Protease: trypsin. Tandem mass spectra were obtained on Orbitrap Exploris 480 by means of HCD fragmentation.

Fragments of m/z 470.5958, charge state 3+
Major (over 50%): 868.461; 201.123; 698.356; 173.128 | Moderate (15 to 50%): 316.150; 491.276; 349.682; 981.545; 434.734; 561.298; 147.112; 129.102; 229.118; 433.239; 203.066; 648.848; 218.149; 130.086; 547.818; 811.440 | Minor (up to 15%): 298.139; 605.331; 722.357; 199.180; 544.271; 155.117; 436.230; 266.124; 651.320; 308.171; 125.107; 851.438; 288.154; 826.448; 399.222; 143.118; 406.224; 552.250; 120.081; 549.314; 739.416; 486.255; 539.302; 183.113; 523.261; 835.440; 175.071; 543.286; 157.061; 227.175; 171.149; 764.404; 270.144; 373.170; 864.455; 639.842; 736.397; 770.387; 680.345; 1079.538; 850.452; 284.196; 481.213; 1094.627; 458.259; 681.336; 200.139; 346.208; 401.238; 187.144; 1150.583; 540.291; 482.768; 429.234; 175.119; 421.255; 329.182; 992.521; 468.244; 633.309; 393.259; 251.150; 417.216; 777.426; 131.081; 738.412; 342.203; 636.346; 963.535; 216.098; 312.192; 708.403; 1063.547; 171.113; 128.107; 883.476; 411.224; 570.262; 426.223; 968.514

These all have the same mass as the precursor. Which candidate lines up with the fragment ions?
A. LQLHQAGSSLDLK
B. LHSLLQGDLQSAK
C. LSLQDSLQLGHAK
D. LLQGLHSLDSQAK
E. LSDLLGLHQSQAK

LSDLLGLHQSQAK, labeled E.

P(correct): 99%
Ions assigned: y1-H2O 129.102 | y1-NH3 130.086 | int LG-CO 143.118 | y1 147.112 | int LG 171.113 | a2 173.128 | int SD-CO 175.071 | b2-H2O 183.113 | int LL-CO 199.180 | y2-H2O 200.139 | b2 201.123 | int SD 203.066 | int QS 216.098 | y2 218.149 | int LL 227.175 | int DL 229.118 | int LH 251.150 | int HQ 266.124 | int LLG 284.196 | a3 288.154 | b3-H2O 298.139 | int GLH 308.171 | b3 316.150 | y3-NH3 329.182 | int DLL 342.203 | y3 346.208 | y6²⁺ 349.682 | int DLLG 399.222 | a4 401.238 | y7²⁺ 406.224 | b4-H2O 411.224 | int LGLH 421.255 | y8-NH3²⁺ 426.223 | b4 429.234 | y4 433.239 | y8²⁺ 434.734 | int GLHQ 436.230 | int HQSQ 481.213 | y9-NH3²⁺ 482.768 | y9²⁺ 491.276 | y10-NH3²⁺ 539.302 | y5-H2O 543.286 | y5-NH3 544.271 | y10²⁺ 547.818 | y5 561.298 | y11²⁺ 605.331 | y12-H2O²⁺ 639.842 | y12²⁺ 648.848 | y6-H2O 680.345 | y6-NH3 681.336 | y6 698.356 | y7 811.440 | y8-H2O 850.452 | y8-NH3 851.438 | y8 868.461 | y9-H2O 963.535 | y9 981.545 | y10 1094.627